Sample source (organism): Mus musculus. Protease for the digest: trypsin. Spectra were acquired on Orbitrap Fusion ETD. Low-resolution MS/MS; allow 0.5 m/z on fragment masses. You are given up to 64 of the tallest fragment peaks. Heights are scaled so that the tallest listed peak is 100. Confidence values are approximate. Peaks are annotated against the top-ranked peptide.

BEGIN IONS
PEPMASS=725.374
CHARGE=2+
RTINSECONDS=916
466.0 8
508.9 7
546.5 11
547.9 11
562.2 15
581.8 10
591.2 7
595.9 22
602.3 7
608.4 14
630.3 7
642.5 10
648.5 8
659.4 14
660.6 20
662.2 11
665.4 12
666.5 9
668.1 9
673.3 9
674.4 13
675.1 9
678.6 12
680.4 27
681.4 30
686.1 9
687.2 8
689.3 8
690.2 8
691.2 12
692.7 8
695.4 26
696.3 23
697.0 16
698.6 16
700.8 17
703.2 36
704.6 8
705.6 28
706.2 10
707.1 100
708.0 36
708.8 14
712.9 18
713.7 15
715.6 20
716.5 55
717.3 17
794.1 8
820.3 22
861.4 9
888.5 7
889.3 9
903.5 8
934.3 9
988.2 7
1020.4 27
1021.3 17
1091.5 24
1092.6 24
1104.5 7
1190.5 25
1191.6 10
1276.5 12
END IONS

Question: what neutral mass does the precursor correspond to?
1448.733 Da, obtained as 2 × (m/z − 1.00728).

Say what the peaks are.
562.2 -> y5 | 691.2 -> y6 | 820.3 -> y7 | 1020.4 -> y9 | 1091.5 -> y10 | 1190.5 -> y11 | 595.9 -> y11 2+ | 630.3 -> b6 | 888.5 -> b8 | 602.3 -> a6 | 716.5 -> p-H2O 2+ | 1021.3 -> y9 iso1 | 1191.6 -> y11 iso1

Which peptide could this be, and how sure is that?
1. MKVASLEESKGDR | 99%